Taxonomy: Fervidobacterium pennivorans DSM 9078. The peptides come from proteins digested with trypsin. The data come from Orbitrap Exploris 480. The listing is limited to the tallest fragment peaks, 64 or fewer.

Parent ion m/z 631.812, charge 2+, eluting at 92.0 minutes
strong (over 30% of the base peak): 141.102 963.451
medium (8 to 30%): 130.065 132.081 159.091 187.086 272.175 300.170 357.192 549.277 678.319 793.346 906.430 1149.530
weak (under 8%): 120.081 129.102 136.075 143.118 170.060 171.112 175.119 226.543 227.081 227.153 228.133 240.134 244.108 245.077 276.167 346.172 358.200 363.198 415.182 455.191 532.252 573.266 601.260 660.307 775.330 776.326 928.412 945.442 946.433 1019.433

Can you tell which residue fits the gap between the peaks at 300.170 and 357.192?
Spacing 57.022 -> glycine (G), residue mass 57.021.

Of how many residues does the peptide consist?
Peptide length = 10 residues.

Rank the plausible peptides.
IWGIDEWSTR 0.99

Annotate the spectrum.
[(143.12, "int GI-CO"), (159.09, "W immonium"), (171.11, "int GI"), (175.12, "y1"), (244.11, "int WG"), (245.08, "int DE"), (272.18, "a2"), (276.17, "y2"), (300.17, "b2"), (346.17, "y3-NH3"), (357.19, "b3"), (363.20, "y3"), (415.18, "int GIDE"), (532.25, "y4-NH3"), (549.28, "y4"), (660.31, "y5-H2O"), (678.32, "y5"), (775.33, "y6-H2O"), (776.33, "y6-NH3"), (793.35, "y6"), (906.43, "y7"), (945.44, "y8-H2O"), (946.43, "y8-NH3"), (963.45, "y8"), (1149.53, "y9")]